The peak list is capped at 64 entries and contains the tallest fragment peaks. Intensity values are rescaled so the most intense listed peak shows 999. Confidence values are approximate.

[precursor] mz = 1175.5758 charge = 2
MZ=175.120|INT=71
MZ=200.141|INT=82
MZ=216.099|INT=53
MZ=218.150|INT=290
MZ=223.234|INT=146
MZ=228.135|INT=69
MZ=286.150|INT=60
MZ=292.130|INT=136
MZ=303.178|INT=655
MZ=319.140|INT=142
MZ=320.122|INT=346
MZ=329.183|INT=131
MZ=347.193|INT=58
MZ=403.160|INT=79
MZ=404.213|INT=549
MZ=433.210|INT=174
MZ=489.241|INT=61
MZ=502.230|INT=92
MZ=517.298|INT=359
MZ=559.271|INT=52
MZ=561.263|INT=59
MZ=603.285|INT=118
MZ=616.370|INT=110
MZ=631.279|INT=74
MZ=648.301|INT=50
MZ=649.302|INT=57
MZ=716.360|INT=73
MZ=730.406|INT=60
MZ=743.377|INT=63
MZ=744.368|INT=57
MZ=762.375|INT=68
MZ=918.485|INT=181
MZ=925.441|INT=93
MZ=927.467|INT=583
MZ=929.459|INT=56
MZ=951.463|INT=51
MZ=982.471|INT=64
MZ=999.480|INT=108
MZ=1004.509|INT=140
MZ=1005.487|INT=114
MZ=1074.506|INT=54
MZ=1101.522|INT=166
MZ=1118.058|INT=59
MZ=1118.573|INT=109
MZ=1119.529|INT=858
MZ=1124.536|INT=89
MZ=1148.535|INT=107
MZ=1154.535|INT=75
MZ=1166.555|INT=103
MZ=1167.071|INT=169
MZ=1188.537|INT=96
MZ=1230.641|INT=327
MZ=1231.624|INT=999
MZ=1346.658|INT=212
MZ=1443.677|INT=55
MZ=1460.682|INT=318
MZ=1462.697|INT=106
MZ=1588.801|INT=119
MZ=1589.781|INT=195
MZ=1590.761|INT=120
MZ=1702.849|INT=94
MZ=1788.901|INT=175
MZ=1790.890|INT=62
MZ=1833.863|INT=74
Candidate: N(+0.98)GFIQSLKDDPSQ(+0.98)STNVLGEAK, 98%
Mods: deamidation on N1 and deamidation on Q13
Calculated mass: 2349.1336 Da
Error: +1.5 ppm
Bonds covered: 15 of 21
Source protein: Immunoglobulin G-binding protein A (spa, P38507)
Residues: 123-144
Species: Staphylococcus aureus
Observed mass: 2349.137 Da
Residues the ladder does not order: G2-F3, K8-D9, P11-Q13, S14-T15, A21-K22
Fragment assignments:
mz,ion
218.15,y2
347.19,y3
404.21,y4
517.30,y5
616.37,y6
730.41,y7
918.49,y9
1231.62,y12
1346.66,y13
1589.78,y15
1702.85,y16
1118.06,y21^2
320.12,b3
433.21,b4
561.26,b5
648.30,b6
1004.51,b9
1119.53,b10
1833.86,b17
200.14,y2-H2O
329.18,y3-H2O
559.27,y11-NH3^2
1443.68,y14-H2O
631.28,b6-NH3
743.38,b7-H2O
744.37,b7-NH3
1101.52,b10-H2O
292.13,a3
1166.56,prec-H2O^2
1167.07,prec-NH3^2
216.10,internal QS

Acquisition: Source species: Saccharomyces cerevisiae. Sample conditions: material: cell lysate; extract: GFP-Trap immunoprecipitate. Digestion was done with trypsin. Note that the instrument was Q Exactive HF. The software merged each recognised isotope cluster into one peak at charge 1.